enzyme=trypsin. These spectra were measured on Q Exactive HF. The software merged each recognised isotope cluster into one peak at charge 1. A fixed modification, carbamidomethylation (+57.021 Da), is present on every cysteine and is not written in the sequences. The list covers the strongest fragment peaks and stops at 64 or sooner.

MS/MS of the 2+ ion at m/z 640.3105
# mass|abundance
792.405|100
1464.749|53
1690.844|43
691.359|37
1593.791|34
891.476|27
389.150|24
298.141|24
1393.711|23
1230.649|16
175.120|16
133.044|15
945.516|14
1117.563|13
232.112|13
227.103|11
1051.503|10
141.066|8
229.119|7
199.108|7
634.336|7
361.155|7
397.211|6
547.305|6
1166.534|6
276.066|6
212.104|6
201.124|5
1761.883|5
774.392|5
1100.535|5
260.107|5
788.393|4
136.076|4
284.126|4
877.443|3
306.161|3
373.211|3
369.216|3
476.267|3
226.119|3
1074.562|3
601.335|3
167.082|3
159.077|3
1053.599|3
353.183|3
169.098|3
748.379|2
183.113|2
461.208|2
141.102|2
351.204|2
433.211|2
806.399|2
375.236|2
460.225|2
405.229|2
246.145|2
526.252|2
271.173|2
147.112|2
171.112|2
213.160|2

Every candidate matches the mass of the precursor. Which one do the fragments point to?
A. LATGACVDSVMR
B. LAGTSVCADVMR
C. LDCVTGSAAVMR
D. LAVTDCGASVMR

Select C (LDCVTGSAAVMR).

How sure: 99%
Assigned peaks:
ion	m/z
imm C(cam)	133.044
int(TG-H2O)	141.066
int(TG)	159.077
int(AV)	171.112
y1	175.120
a2	201.124
b2	229.119
int(CV-CO)	232.112
int(CV)	260.107
int(DC)	276.066
y2	306.161
a3	361.155
b3	389.150
y3	405.229
y4	476.267
y10^2+	526.252
y5	547.305
y6	634.336
y7	691.359
y8-H2O	774.392
y8	792.405
y9	891.476
y10	1051.503
y11	1166.534